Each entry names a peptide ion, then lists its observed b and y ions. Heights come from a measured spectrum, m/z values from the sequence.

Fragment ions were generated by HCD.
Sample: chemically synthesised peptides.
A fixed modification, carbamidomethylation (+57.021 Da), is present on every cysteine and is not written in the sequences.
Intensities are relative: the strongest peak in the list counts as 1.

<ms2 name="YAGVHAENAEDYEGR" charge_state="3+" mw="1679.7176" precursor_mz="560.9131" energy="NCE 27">
<mz_array>175.119 232.140 235.108 262.627 264.632 292.129 300.150 320.140 361.183 364.672 384.662 391.198 420.180 421.693 457.212 477.202 521.733 524.246 528.257 579.247 599.294 639.273 645.771 695.305 723.816 728.336 759.334 768.316 839.353 842.379 913.416 953.396 1042.459 1082.438 1153.476 1157.486 1290.535</mz_array>
<intensity_array>0.02 0.25 0.24 0.06 0.02 0.03 0.01 0.03 0.26 0.02 0.01 0.01 0.02 0.13 0.10 0.01 0.05 0.46 0.05 0.06 0.04 1.00 0.24 0.01 0.62 0.09 0.57 0.42 0.09 0.22 0.29 0.07 0.04 0.06 0.08 0.06 0.01</intensity_array>
<label>"y1" "y2" "b2" "y4^2" "b5^2" "b3" "b6^2" "y5^2" "y3" "b7^2" "y6^2" "b4" "y7^2" "b8^2" "b9^2" "y8^2" "b10^2" "y4" "b5" "b11^2" "b6" "y5" "y11^2" "y12^2" "y13^2" "b7" "y14^2" "y6" "y7" "b8" "b9" "y8" "b10" "y9" "y10" "b11" "y11"</label>
</ms2>

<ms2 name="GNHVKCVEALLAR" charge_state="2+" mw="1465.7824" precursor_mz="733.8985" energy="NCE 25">
<mz_array>175.119 246.156 309.131 359.240 408.199 472.324 536.294 543.361 554.782 579.837 648.366 672.404 696.325 705.388 771.472 795.393 924.436 931.503 995.473 1059.598 1108.557 1158.666 1221.641 1292.678</mz_array>
<intensity_array>0.11 0.05 0.60 0.09 0.85 0.03 0.11 0.15 0.02 0.05 0.76 0.13 0.06 0.10 0.12 0.07 0.05 0.52 0.03 1.00 0.07 0.27 0.02 0.05</intensity_array>
<label>"y1" "y2" "b3" "y3" "b4" "y4" "b5" "y5" "b10^2" "y10^2" "y11^2" "y6" "b6" "y12^2" "y7" "b7" "b8" "y8" "b9" "y9" "b10" "y10" "b11" "b12"</label>
</ms2>

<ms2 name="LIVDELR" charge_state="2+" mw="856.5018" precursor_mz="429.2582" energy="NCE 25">
<mz_array>175.119 227.175 288.203 316.174 326.244 372.716 417.246 441.271 532.273 570.313 631.341 744.425</mz_array>
<intensity_array>0.03 0.25 0.06 0.02 0.01 0.01 0.08 0.01 0.18 0.01 1.00 0.09</intensity_array>
<label>"y1" "b2" "y2" "y5^2" "b3" "y6^2" "y3" "b4" "y4" "b5" "y5" "y6"</label>
</ms2>

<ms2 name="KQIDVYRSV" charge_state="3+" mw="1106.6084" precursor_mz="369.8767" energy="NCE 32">
<mz_array>118.086 205.118 243.140 257.161 361.219 370.245 485.272 524.283 584.340 623.351 738.378</mz_array>
<intensity_array>0.07 0.06 0.02 0.12 0.35 0.32 0.41 1.00 0.05 0.19 0.03</intensity_array>
<label>"y1" "y2" "b4^2" "b2" "y3" "b3" "b4" "y4" "b5" "y5" "y6"</label>
</ms2>

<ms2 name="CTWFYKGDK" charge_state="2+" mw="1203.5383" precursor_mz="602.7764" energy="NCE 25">
<mz_array>147.113 262.086 262.140 319.161 447.256 448.165 472.237 522.761 595.233 610.320 757.388 943.467 1044.515 1058.440</mz_array>
<intensity_array>0.12 0.53 0.02 0.20 0.11 0.17 0.19 0.11 0.08 0.31 0.57 1.00 0.11 0.15</intensity_array>
<label>"y1" "b2" "y2" "y3" "y4" "b3" "y7^2" "y8^2" "b4" "y5" "y6" "y7" "y8" "b8"</label>
</ms2>

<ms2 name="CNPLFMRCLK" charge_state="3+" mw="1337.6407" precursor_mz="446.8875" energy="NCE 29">
<mz_array>147.113 260.197 275.081 354.188 420.228 427.722 484.264 532.791 589.812 707.369 854.438 967.522</mz_array>
<intensity_array>0.17 0.01 0.14 0.01 0.01 0.20 0.19 1.00 0.12 0.11 0.43 0.15</intensity_array>
<label>"y1" "y2" "b2" "y5^2" "y3" "y6^2" "y7^2" "y8^2" "y9^2" "y5" "y6" "y7"</label>
</ms2>